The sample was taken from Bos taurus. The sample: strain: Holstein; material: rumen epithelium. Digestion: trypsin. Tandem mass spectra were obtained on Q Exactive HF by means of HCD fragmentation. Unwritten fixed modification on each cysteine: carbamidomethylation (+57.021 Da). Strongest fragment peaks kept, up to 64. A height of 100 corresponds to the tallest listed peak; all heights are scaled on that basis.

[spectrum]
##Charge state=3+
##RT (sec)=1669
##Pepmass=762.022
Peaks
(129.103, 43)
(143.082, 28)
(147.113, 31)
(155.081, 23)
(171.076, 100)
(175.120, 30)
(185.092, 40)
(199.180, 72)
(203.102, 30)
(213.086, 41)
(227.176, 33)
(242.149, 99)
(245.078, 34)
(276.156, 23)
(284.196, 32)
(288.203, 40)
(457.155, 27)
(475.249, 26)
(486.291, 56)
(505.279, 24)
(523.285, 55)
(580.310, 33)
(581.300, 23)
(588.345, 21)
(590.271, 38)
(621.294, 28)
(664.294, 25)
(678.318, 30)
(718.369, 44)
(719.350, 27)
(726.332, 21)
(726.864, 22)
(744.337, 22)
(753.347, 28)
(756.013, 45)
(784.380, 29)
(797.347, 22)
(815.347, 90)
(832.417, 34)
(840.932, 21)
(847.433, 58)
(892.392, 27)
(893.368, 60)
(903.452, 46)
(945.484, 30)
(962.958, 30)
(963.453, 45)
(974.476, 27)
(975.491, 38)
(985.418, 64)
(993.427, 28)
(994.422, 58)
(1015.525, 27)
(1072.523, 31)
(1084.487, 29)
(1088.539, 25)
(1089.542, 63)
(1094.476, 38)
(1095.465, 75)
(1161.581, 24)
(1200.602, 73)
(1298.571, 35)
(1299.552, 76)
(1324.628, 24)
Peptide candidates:
- ETEDELDKYSENLKDAQEK	99%
Molecular formula: C95H150N24O41
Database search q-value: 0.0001
Protein match: Tropomyosin alpha-4 chain (TPM4, A6QR15)
Residues: 52-70
Neutral mass: 2283.044 Da
Matched peaks:
129.103 → y1-H2O
147.113 → y1
203.102 → a2
213.086 → b2-H2O
276.156 → y2
457.155 → b4-H2O
475.249 → y4
581.300 → y10^2+
590.271 → y5
718.369 → y6
726.864 → y12^2+
756.013 → precursor-H2O^3+
784.380 → y13^2+
832.417 → y14-NH3^2+
840.932 → y14^2+
945.484 → y8
962.958 → y16^2+
963.453 → y16^2+ isotope
1161.581 → y10
1324.628 → y11